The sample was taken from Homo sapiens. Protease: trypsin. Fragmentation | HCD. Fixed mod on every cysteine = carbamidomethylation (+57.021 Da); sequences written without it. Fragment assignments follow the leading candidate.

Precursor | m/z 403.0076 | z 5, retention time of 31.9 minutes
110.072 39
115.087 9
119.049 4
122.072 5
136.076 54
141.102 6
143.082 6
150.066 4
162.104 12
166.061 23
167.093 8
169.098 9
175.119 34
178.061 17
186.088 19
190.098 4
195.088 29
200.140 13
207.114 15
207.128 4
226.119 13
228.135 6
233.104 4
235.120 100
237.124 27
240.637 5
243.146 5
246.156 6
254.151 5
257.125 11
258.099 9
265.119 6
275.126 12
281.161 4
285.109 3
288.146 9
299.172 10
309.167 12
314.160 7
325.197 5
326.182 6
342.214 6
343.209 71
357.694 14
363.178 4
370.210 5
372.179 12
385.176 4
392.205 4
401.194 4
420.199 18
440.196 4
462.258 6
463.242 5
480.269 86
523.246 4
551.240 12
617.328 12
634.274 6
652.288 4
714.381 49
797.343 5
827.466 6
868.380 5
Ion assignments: 110.072 -> imm(H); 115.087 -> internal AA-CO; 136.076 -> imm(Y); 141.102 -> internal PA-CO; 143.082 -> internal AA; 167.093 -> a2; 169.098 -> internal PA; 175.119 -> y1; 186.088 -> internal AN; 195.088 -> b2; 200.140 -> internal NI-CO; 226.119 -> internal PAG; 228.135 -> internal NI; 235.120 -> internal HP; 237.124 -> internal TY-CO; 240.637 -> y4²⁺; 246.156 -> y2; 257.125 -> internal AAN; 265.119 -> internal TY; 275.126 -> internal HH; 299.172 -> internal ANI; 309.167 -> y5²⁺; 325.197 -> y3-H2O; 326.182 -> y3-NH3; 343.209 -> y3; 357.694 -> y6²⁺; 363.178 -> b4; 370.210 -> internal AANI; 372.179 -> internal PHH; 392.205 -> a5; 420.199 -> b5; 462.258 -> y4-H2O; 463.242 -> y4-NH3; 480.269 -> y4; 523.246 -> a6; 551.240 -> b6; 617.328 -> y5; 634.274 -> b7-H2O; 652.288 -> b7; 714.381 -> y6; 797.343 -> b8-H2O; 827.466 -> y7; 868.380 -> b9-H2O
Assignment: GHPAGMTYAANILPHHPAR
Confidence: 0.99
Lower-ranked matches: none found
PTMs: none; Elemental formula: C89H135N29O23S; Calculated monoisotopic mass: 2010.0006 Da; Error: +0.5 ppm; Share of listed intensity explained: 83%; Bonds covered: 12 of 18; From protein: Acid-sensing ion channel 1 (ASIC1, P78348); Residues: 502-520; Protein's organism: Homo sapiens; Measured neutral mass: 2010.002 Da; Order not fixed by the main ion series: G1-H2, P3-A4, Y8-I12